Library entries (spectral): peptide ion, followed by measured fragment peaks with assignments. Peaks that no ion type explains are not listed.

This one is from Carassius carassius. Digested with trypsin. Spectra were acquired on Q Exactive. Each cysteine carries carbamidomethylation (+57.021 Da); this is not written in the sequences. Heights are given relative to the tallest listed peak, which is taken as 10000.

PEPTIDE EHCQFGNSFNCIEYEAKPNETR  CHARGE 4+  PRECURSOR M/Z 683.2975
175.1191:503[y1] 200.1398:378[int. AK] 249.0974:411[b2-H2O] 265.1169:390[int. EY-CO] 267.1083:357[b2]
275.0794:685[int. NC] 276.1660:745[y2] 289.0973:271[int. CQ] 293.1112:258[int. EY] 403.1654:573[int. CIE]
408.2240:501[y7^2] 427.1411:438[b3] 471.6805:412[b8-H2O^2] 537.1880:768[b4-H2O] 555.1998:527[b4]
609.7878:416[y10-H2O^2] 610.2878:762[y10-NH3^2] 616.3040:10000[y5] 618.7966:2207[y10^2] 675.3378:2976[y11^2]
702.2646:714[b5] 744.4006:2297[y6] 746.3533:502[y12-H2O^2] 759.2849:737[b6] 803.8693:732[y13-NH3^2]
815.4329:4165[y7] 929.4285:595[y15^2] 942.3496:1213[b8-H2O] 944.4745:2532[y8] 1107.5400:6880[y9]
1236.5840:2072[y10] 1509.7031:1635[y12] 1623.7467:7656[y13] 1770.8058:2018[y14]
ID confidence: high, 99%

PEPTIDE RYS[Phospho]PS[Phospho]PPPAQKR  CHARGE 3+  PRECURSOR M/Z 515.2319
167.1177:127[int. PP-CO] 175.1190:723[y1] 195.1129:182[int. PP] 292.1761:106[a2] 303.2141:115[y2]
320.1713:1245[b2] 389.1924:1660[b3-H3PO4] 431.2741:220[y3] 486.2451:1367[b4-H3PO4] 502.3095:777[y4]
522.3018:186[int. PPAQK] 529.2689:122[y9^2] 582.3364:374[y5-NH3] 599.3625:10000[y5] 653.2428:3862[b5-H3PO4]
679.3881:215[y6-NH3] 696.4152:9331[y6] 750.3034:2491[b6-H3PO4] 793.4666:3857[y7] 959.5373:300[y9-H3PO4]
ID confidence: high, 99%

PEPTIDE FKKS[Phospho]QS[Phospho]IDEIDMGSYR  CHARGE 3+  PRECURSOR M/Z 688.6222
175.1182:296[y1] 217.0820:281[int. DE-CO] 245.0773:270[int. DE] 441.2173:364[b7-H3PO4^2] 482.2354:2944[y4]
601.3409:364[b5-H3PO4] 612.2399:432[b9^2] 613.2735:4827[y5] 619.7953:282[b10-H3PO4^2] 677.3113:421[b11-H3PO4^2]
728.3022:10000[y6] 841.3936:1923[y7] 970.4327:1577[y8] 996.4498:1737[b8-H3PO4] 1085.4478:2318[y9]
1094.4274:836[b8] 1125.5060:2729[b9-H3PO4]
ID confidence: high, 99%

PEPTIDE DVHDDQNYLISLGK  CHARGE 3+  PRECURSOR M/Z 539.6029
187.1076:1094[a2] 204.1345:5317[y2] 317.2153:1392[y3] 352.1576:1539[b3] 404.2508:3027[y4]
517.3314:10000[y5] 630.4148:6892[y6] 710.2708:2311[b6] 824.3130:6923[b7] 987.3860:3367[b8]
ID confidence: high, 99%